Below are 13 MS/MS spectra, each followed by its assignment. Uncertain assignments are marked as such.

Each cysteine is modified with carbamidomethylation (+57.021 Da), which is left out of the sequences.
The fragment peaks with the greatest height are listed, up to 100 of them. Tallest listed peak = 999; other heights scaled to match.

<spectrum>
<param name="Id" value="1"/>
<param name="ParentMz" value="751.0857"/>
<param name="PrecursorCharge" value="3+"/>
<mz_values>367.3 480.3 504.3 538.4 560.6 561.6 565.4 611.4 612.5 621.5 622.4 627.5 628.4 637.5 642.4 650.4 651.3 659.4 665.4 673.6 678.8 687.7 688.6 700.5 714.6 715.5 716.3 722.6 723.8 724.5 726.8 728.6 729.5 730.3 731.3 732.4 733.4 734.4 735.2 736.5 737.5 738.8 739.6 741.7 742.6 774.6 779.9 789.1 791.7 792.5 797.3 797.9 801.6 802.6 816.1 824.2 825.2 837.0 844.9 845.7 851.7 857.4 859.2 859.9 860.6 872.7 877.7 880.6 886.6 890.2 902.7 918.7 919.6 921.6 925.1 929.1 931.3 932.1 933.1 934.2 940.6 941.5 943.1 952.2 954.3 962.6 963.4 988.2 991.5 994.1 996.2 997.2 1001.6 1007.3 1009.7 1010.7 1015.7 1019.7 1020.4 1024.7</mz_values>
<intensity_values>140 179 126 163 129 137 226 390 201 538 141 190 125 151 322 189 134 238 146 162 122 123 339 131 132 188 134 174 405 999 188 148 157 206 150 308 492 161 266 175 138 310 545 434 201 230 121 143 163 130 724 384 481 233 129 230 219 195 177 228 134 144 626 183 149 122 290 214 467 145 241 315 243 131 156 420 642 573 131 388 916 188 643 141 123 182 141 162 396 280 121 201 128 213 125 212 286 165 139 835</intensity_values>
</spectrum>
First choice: TLGLDHPAVAATLNNLAVLYGK (confidence 0.99)
Precursor mass error: -0.9 ppm | Stretches of unproven order: T1-L4, D5-A8, V9-L13, N14-L16, G21-K22
Peak annotations: 480.3 [y4]; 650.4 [y6]; 991.5 [y9]; 723.8 [y14^2]; 934.2 [y18^2]; 801.6 [b16^2]; 837.0 [b17^2]; 886.6 [b18^2]; 943.1 [b19^2]; 1024.7 [b20^2]; 877.7 [y8 or b18-18^2]

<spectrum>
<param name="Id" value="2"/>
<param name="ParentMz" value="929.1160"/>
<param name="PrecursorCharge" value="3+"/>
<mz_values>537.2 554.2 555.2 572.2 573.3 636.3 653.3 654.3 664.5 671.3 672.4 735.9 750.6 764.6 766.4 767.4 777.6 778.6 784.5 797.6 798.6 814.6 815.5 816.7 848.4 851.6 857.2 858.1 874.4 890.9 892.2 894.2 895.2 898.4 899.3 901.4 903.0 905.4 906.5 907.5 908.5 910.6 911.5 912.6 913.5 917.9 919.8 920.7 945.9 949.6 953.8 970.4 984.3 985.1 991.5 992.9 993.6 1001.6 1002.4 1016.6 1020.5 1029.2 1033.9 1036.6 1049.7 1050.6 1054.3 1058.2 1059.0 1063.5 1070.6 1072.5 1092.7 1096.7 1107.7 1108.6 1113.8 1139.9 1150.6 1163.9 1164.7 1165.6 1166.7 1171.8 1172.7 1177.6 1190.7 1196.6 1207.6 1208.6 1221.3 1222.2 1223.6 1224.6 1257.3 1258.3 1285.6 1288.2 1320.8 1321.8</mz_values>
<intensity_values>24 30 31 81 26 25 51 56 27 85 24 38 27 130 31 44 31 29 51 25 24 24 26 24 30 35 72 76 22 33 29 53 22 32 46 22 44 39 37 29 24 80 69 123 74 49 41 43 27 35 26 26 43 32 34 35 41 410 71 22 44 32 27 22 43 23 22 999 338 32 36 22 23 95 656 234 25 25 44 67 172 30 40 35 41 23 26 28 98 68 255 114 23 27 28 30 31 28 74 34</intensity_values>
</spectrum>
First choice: DTGANLVICQWGFDDEANHLLLQR (confidence 0.90)
Precursor mass error: -1.0 ppm | Stretches of unproven order: D1-A4, N5-L6, C9-W11, G12-R24
Peak annotations: 764.6 [y13^2]; 1001.6 [y16^2]; 1058.2 [y17^2]; 1107.7 [y18^2]; 1221.3 [y20^2]; 572.2 [b6]; 671.3 [b7]; 912.6 [y15-18^2]; 573.3 [b6 isotope]; 672.4 [b7 isotope]

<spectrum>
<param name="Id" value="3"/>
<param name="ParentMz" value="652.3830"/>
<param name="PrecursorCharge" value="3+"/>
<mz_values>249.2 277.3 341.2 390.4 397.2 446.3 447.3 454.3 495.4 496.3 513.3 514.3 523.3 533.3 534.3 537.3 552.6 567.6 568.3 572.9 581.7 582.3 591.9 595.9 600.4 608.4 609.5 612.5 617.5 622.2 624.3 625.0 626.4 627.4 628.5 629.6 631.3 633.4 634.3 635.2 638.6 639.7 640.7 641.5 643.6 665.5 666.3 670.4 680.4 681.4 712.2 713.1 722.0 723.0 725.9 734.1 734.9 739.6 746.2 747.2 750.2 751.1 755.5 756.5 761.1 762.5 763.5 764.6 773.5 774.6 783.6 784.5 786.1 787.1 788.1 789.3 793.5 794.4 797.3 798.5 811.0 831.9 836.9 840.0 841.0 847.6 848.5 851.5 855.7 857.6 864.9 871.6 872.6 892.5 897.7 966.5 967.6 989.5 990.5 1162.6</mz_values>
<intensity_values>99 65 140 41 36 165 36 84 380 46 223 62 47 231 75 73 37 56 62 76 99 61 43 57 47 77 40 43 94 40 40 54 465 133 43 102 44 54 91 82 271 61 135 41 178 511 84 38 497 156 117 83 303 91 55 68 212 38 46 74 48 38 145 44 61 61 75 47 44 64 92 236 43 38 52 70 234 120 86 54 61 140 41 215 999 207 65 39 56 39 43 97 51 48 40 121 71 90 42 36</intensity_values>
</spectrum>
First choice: GKLTILPQDPVLFSGTLR (confidence 0.99)
Precursor mass error: +1.0 ppm | Stretches of unproven order: G1-I5, P7-Q8, G15-R18
Peak annotations: 446.3 [y4]; 533.3 [y5]; 680.4 [y6]; 793.5 [y7]; 892.5 [y8]; 989.5 [y9]; 495.4 [y9^2]; 665.5 [y12^2]; 722.0 [y13^2]; 513.3 [b5]; 626.4 [b6]; 851.5 [b8]; 966.5 [b9]; 1162.6 [b11]; 638.6 [b12^2]; 712.2 [b13^2]; 755.5 [b14^2]; 629.6 [b12-18^2]; 447.3 [y4 isotope]; 514.3 [b5 isotope]; 534.3 [y5 isotope]; 627.4 [b6 isotope]; 681.4 [y6 isotope]; 794.4 [y7 isotope]; 967.6 [b9 isotope]; 990.5 [y9 isotope]

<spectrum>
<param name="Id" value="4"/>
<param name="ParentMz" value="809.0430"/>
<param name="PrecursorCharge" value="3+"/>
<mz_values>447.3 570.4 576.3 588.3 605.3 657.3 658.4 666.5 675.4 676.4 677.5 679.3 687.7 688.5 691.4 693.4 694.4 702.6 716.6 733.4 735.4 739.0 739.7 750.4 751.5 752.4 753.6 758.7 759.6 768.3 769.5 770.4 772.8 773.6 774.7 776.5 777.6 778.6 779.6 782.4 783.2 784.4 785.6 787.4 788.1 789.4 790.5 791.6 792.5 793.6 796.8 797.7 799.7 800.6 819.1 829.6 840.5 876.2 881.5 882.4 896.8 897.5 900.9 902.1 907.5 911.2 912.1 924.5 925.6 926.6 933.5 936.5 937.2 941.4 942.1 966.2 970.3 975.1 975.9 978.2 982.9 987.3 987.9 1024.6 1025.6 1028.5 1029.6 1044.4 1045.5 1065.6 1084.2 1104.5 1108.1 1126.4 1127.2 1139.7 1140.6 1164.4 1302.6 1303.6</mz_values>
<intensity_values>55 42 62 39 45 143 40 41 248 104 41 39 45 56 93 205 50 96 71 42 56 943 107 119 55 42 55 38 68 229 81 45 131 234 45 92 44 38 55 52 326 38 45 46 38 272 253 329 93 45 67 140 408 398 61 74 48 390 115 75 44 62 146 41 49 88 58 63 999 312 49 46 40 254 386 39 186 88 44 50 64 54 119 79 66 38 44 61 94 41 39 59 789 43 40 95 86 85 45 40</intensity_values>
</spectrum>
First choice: YREVQIPDGCYYLYQTDNK (confidence 0.90)
Precursor mass error: +0.6 ppm | Stretches of unproven order: Y1-I6, P7-Y11, T16-K19
Peak annotations: 605.3 [y5]; 768.3 [y6]; 881.5 [y7]; 789.4 [b6]; 691.4 [b11^2]; 772.8 [b12^2]; 911.2 [b14^2]; 975.1 [b15^2]; 750.4 [y6-18]; 675.4 [y10-18^2]; 751.5 [y6-18 isotope]; 769.5 [y6 isotope]; 882.4 [y7 isotope]

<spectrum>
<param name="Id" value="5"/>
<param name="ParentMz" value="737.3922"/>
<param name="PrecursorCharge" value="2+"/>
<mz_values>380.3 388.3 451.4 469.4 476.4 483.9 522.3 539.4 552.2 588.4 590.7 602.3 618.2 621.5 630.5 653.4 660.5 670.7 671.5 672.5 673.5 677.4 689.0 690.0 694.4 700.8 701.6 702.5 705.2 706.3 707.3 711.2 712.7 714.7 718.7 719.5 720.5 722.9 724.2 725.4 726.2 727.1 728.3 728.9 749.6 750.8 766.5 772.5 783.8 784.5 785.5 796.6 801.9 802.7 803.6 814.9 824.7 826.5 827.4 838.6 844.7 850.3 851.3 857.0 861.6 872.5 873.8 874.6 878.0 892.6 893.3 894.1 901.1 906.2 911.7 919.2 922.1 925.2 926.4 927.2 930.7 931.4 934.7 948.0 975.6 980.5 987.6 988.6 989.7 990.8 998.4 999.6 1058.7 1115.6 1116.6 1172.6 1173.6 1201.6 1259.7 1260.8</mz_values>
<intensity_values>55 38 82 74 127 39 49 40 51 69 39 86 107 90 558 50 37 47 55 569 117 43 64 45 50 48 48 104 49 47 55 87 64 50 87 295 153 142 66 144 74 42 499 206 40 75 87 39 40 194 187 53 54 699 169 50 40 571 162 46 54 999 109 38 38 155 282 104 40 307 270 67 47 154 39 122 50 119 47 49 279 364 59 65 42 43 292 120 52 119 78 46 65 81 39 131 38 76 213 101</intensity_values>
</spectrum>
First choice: TLSGGADSLPVSLEK (confidence 0.99)
Precursor mass error: -1.6 ppm | Stretches of unproven order: T1-L2, P10-V11, S12-K15
Peak annotations: 476.4 [y4]; 672.5 [y6]; 785.5 [y7]; 872.5 [y8]; 987.6 [y9]; 1058.7 [y10]; 1115.6 [y11]; 1172.6 [y12]; 1259.7 [y13]; 630.5 [y13^2]; 602.3 [b7]; 621.5 [y13-18^2]; 469.4 [b6-18]; 980.5 [b11-18]; 388.3 [a5]; 728.3 [p-18^2]; 673.5 [y6 isotope]; 988.6 [y9 isotope]; 1116.6 [y11 isotope]; 1173.6 [y12 isotope]; 1260.8 [y13 isotope]

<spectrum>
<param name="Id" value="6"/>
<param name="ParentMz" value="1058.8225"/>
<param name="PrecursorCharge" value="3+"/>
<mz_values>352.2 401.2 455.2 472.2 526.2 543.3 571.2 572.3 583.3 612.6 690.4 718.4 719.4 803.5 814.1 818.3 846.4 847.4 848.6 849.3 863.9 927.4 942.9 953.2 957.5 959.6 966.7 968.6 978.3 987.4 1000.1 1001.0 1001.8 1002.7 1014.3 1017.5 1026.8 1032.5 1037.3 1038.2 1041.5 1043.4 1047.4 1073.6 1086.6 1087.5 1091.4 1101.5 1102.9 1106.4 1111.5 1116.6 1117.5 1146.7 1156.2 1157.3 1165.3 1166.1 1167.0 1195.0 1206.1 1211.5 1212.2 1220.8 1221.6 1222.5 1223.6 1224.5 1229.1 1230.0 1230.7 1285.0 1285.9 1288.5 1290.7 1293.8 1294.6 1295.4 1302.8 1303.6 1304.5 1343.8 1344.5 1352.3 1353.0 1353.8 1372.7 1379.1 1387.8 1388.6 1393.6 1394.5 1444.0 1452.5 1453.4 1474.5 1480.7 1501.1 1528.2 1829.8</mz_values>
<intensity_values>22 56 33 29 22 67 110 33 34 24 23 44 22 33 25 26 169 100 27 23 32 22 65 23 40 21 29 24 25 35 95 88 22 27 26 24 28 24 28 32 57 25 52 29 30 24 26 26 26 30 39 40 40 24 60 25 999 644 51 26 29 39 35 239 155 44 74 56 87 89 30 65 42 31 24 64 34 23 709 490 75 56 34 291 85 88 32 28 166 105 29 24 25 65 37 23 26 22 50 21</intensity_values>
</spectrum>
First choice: CPEALFQPSFLGMESSGIHETTYNSIMK (confidence 0.90)
Precursor mass error: -1.6 ppm | Stretches of unproven order: C1-L5, S9-L11, G12-S15, G17-I18, T21-K28
Peak annotations: 957.5 [y8]; 1086.6 [y9]; 1223.6 [y10]; 1393.6 [y12]; 1480.7 [y13]; 942.9 [y17^2]; 1116.6 [y20^2]; 1165.3 [y21^2]; 1229.1 [y22^2]; 1302.8 [y23^2]; 571.2 [b5]; 718.4 [b6]; 846.4 [b7]; 1290.7 [b11]; 572.3 [b5 isotope]; 719.4 [b6 isotope]; 847.4 [b7 isotope]; 1087.5 [y9 isotope]; 1224.5 [y10 isotope]; 1394.5 [y12 isotope]

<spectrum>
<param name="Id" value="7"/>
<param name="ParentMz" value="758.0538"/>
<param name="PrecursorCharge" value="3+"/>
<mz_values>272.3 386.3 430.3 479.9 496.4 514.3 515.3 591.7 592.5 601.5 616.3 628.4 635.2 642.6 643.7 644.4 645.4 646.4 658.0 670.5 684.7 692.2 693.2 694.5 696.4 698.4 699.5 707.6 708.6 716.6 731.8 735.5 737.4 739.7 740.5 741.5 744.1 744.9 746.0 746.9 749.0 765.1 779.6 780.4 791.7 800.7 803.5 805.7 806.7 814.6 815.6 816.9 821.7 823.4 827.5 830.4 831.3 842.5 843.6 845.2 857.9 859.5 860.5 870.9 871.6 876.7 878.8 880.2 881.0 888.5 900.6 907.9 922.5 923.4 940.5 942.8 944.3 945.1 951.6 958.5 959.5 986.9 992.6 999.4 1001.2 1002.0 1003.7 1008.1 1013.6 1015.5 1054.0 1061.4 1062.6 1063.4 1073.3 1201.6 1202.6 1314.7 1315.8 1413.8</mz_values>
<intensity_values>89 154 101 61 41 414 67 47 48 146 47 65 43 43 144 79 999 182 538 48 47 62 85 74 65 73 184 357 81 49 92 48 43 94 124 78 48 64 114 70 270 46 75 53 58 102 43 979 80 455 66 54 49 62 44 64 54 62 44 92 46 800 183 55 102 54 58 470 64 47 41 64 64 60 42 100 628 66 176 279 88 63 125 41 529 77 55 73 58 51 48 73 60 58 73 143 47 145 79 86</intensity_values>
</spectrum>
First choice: AGELSEEEIDKIVTIMQNPR (confidence 0.99)
Precursor mass error: -0.9 ppm | Stretches of unproven order: A1-E3, S5-K11, T14-I15, P19-R20
Peak annotations: 272.3 [y2]; 386.3 [y3]; 514.3 [y4]; 645.4 [y5]; 859.5 [y7]; 958.5 [y8]; 951.6 [y16^2]; 1008.1 [y17^2]; 1201.6 [b11]; 601.5 [b11^2]; 1413.8 [b13]; 707.6 [b13^2]; 814.6 [b15^2]; 880.2 [b16^2]; 944.3 [b17^2]; 1001.2 [b18^2]; 842.5 [y7-17]; 749.0 [b14-18^2]; 805.7 [b15-18^2]; 430.3 [y7^2 or a5]; 658.0 [y11^2 or b12^2]; 1314.7 [b12 or y11]; 515.3 [y4 isotope]; 646.4 [y5 isotope]; 860.5 [y7 isotope]; 959.5 [y8 isotope]; 1202.6 [b11 isotope]

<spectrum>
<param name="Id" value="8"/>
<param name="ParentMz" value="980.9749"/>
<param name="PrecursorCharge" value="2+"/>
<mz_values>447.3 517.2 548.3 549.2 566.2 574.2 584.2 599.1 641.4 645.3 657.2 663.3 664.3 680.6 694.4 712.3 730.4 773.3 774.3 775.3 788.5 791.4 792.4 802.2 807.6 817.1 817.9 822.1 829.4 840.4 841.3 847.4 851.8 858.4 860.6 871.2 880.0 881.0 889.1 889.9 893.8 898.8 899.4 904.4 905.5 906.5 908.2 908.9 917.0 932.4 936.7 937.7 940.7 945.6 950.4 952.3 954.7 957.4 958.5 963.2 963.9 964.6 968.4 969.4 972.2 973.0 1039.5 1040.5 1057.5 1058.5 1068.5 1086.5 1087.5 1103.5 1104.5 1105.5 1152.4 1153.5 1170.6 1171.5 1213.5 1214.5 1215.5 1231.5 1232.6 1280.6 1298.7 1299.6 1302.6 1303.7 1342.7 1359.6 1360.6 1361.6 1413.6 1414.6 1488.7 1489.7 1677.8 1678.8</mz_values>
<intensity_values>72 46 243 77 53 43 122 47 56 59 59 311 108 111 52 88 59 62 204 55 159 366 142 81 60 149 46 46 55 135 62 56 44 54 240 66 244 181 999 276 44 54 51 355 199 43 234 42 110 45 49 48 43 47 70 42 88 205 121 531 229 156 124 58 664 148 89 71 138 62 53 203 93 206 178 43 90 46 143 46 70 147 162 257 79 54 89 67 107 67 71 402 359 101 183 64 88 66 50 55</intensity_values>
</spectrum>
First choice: AIGSGSEGAQQALQDTYHK (confidence 0.99)
Precursor mass error: +3.4 ppm | Stretches of unproven order: A1-I2, Q11-A12, H18-K19
Peak annotations: 447.3 [y3]; 548.3 [y4]; 663.3 [y5]; 791.4 [y6]; 904.4 [y7]; 1103.5 [y9]; 1231.5 [y10]; 1302.6 [y11]; 1359.6 [y12]; 1488.7 [y13]; 788.5 [y14^2]; 817.1 [y15^2]; 860.6 [y16^2]; 889.1 [y17^2]; 730.4 [b9]; 858.4 [b10]; 1057.5 [b12]; 1170.6 [b13]; 1298.7 [b14]; 1413.6 [b15]; 1677.8 [b17]; 645.3 [y5-18]; 773.3 [y6-18]; 774.3 [y6-17]; 957.4 [y8-18]; 1086.5 [y9-17]; 1213.5 [y10-18]; 1342.7 [y12-17]; 584.2 [b7-18]; 641.4 [b8-18]; 712.3 [b9-18]; 840.4 [b10-18]; 968.4 [b11-18]; 1039.5 [b12-18]; 1152.4 [b13-18]; 1280.6 [b14-18]; 574.2 [a7]; 972.2 [p-18^2]; 549.2 [y4 isotope]; 664.3 [y5 isotope]; 775.3 [y6-17 isotope]; 792.4 [y6 isotope]; 905.5 [y7 isotope]; 1058.5 [b12 isotope]; 1087.5 [y9-17 isotope]; 1104.5 [y9 isotope]; 1171.5 [b13 isotope]; 1232.6 [y10 isotope]; 1299.6 [b14 isotope]; 1303.7 [y11 isotope]; 1360.6 [y12 isotope]; 1414.6 [b15 isotope]; 1489.7 [y13 isotope]; 1678.8 [b17 isotope]

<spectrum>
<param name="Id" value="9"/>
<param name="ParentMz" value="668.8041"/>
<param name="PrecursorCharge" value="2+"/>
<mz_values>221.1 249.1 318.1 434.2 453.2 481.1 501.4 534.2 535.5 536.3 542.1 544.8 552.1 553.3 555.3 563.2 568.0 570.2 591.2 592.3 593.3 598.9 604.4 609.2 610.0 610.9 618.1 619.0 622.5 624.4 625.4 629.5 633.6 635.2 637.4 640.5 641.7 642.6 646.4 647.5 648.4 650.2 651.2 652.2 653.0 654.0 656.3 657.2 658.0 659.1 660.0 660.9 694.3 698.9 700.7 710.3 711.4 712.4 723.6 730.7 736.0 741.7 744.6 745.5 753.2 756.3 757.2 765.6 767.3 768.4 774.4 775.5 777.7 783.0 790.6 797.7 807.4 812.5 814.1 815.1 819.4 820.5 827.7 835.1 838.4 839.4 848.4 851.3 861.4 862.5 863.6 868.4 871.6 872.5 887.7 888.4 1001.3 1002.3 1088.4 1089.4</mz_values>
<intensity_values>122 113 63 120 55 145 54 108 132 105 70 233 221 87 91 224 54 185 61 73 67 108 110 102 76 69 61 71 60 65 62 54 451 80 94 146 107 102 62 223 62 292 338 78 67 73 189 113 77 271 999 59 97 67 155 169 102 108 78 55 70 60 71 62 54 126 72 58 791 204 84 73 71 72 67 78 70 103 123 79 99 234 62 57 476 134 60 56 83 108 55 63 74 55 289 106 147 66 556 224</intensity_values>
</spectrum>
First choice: TFSYAGFEMQR (confidence 0.99)
Precursor mass error: +1.4 ppm | Stretches of unproven order: T1-F2, M9-R11
Peak annotations: 434.2 [y3]; 563.2 [y4]; 710.3 [y5]; 767.3 [y6]; 838.4 [y7]; 1001.3 [y8]; 1088.4 [y9]; 544.8 [y9^2]; 249.1 [b2]; 570.2 [b5]; 774.4 [b7]; 318.1 [b3-18]; 481.1 [b4-18]; 552.1 [b5-18]; 609.2 [b6-18]; 756.3 [b7-18]; 221.1 [a2]; 660.0 [p-18^2]; 553.3 [b5-18 isotope]; 711.4 [y5 isotope]; 757.2 [b7-18 isotope]; 768.4 [y6 isotope]; 839.4 [y7 isotope]; 1002.3 [y8 isotope]; 1089.4 [y9 isotope]

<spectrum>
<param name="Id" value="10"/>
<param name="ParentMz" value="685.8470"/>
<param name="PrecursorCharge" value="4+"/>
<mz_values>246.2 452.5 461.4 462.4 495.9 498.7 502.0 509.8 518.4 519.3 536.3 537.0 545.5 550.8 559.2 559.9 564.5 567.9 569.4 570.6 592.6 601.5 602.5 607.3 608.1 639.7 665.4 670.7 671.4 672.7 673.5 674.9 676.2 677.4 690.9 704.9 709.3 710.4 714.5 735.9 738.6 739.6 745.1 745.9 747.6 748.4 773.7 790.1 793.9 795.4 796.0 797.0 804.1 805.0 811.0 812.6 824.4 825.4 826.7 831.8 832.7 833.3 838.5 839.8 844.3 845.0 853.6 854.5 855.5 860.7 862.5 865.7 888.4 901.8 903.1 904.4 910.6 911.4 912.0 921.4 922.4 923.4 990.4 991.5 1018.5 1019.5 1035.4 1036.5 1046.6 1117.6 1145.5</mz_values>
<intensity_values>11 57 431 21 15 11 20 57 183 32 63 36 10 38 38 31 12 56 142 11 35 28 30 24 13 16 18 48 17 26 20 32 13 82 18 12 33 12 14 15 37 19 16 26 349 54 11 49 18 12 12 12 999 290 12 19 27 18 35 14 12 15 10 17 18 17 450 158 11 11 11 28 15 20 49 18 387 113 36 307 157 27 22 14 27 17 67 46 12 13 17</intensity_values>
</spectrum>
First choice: CKDDVFTHLYTLIVNPDNSYVVK (confidence 0.99)
Precursor mass error: +0.4 ppm | Stretches of unproven order: C1-L12, N18-K23
Peak annotations: 709.3 [y6]; 824.4 [y7]; 921.4 [y8]; 461.4 [y8^2]; 1035.4 [y9]; 518.4 [y9^2]; 567.9 [y10^2]; 747.6 [b12^2]; 804.1 [b13^2]; 853.6 [b14^2]; 569.4 [b14^3]; 910.6 [b15^2]; 1018.5 [y9-17]; 710.4 [y6 isotope]; 825.4 [y7 isotope]; 922.4 [y8 isotope]; 1019.5 [y9-17 isotope]; 1036.5 [y9 isotope]

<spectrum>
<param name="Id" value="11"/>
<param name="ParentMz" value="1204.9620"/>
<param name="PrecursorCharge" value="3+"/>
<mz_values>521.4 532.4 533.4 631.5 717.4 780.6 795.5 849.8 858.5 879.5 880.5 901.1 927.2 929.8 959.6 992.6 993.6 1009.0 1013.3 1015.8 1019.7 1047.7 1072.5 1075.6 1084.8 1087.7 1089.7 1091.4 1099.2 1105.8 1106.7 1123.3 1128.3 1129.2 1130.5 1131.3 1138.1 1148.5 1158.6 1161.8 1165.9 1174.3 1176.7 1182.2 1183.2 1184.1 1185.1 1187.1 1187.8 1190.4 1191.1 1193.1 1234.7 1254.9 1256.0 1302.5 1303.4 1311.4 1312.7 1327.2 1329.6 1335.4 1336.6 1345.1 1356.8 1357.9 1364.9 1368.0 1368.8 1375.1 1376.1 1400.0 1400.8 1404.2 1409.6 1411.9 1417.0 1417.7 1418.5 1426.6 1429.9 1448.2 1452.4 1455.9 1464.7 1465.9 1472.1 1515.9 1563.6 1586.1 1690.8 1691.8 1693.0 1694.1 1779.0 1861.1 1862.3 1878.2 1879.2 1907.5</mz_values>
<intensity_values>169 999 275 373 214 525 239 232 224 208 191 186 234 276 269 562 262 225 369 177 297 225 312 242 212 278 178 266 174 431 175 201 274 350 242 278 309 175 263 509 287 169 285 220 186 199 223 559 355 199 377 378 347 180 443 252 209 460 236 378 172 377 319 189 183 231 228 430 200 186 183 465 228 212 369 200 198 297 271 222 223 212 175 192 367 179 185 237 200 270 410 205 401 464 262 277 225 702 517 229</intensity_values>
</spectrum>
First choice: TQIETELKEICKDVLDILDNHLIVSATTGESK (confidence 0.90)
Precursor mass error: +1.0 ppm | Stretches of unproven order: T1-L7, K8-D13, V14-L15, I17-D19, N20-H21, S25-T27, T28-E30, S31-K32
Peak annotations: 521.4 [y5]; 780.6 [y8]; 879.5 [y9]; 992.6 [y10]; 1105.8 [y11]; 1356.8 [y13]; 849.8 [y16^2]; 1013.3 [y19^2]; 1400.0 [y25^2]; 901.1 [b15^2]; 1129.2 [b19^2]; 1254.9 [b21^2]; 1311.4 [b22^2]; 1368.0 [b23^2]; 1417.7 [b24^2]; 1690.8 [b30^2]; 1087.7 [y11-18]; 1455.9 [b12-18]; 1302.5 [b22-18^2]; 993.6 [y10 isotope]; 1106.7 [y11 isotope]

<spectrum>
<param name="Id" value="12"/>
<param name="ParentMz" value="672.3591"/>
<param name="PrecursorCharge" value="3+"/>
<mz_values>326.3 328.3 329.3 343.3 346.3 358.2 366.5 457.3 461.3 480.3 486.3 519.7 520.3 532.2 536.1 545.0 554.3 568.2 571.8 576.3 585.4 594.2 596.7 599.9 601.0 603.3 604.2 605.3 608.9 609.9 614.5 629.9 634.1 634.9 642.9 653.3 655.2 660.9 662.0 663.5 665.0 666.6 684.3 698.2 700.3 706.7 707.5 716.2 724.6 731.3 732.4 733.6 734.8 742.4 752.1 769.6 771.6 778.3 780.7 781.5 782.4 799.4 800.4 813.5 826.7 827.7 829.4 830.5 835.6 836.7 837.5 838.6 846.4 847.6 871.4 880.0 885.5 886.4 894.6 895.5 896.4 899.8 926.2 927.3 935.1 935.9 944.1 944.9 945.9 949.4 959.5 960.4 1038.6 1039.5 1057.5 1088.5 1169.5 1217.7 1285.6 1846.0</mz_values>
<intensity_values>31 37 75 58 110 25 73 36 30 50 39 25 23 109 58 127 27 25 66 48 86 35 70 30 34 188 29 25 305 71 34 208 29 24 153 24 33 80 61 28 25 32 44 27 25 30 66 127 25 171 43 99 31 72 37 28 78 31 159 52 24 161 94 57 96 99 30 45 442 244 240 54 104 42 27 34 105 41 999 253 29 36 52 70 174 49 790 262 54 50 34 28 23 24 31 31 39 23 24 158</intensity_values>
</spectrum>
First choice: DLAAISEQVELITKEAER (confidence 0.80); else anything else (confidence 0.20)
Peak annotations: 733.6 [y6]; 846.4 [y7]; 959.5 [y8]; 1088.5 [y9]; 545.0 [y9^2]; 700.3 [b7]; 927.3 [b9]; 1169.5 [b11]; 829.4 [y7-17]; 585.4 [b11^2 or y10-18^2]; 734.8 [y6 isotope]; 847.6 [y7 isotope]

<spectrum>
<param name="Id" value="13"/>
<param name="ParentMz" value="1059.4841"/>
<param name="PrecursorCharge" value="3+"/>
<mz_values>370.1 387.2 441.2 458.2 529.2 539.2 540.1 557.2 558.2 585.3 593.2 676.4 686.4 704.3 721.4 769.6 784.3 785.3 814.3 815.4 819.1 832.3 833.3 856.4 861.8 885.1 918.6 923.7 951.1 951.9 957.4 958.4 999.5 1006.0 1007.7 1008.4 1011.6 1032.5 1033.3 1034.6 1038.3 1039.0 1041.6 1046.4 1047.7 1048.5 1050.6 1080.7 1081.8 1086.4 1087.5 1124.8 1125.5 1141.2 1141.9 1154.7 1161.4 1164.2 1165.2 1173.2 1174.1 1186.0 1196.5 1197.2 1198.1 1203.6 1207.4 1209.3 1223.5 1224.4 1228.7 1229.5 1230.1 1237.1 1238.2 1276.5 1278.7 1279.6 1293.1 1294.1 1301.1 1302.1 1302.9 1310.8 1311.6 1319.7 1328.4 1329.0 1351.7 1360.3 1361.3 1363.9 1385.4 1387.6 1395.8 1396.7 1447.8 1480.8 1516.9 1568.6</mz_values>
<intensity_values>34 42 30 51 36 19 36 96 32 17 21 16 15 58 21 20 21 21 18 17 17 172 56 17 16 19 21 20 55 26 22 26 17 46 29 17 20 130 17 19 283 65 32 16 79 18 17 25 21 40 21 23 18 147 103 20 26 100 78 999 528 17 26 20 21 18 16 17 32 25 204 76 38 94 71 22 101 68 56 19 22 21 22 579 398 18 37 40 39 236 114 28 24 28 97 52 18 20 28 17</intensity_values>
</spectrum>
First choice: CPEAVFQPSFLGM(ox)ESSGIHETTYNSIMK (confidence 0.99)
Precursor mass error: +0.1 ppm | Stretches of unproven order: C1-E3, S9-F10, G12-E14, S15-I18, T21-Y23, N24-K28
Peak annotations: 957.4 [y8]; 1086.4 [y9]; 1223.5 [y10]; 784.3 [y14^2]; 951.1 [y17^2]; 1007.7 [y18^2]; 1124.8 [y20^2]; 1173.2 [y21^2]; 1237.1 [y22^2]; 1310.8 [y23^2]; 1360.3 [y24^2]; 1395.8 [y25^2]; 387.2 [b3]; 458.2 [b4]; 557.2 [b5]; 704.3 [b6]; 832.3 [b7]; 1276.5 [b11]; 1293.1 [b23^2]; 1164.2 [y21-18^2]; 558.2 [b5 isotope]; 833.3 [b7 isotope]; 1087.5 [y9 isotope]; 1224.4 [y10 isotope]

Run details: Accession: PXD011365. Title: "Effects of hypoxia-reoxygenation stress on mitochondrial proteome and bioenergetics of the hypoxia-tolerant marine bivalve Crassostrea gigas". The analysed material came from Magallana gigas. Enzyme: trypsin. MS2 resolution: low (0.5 m/z tolerance).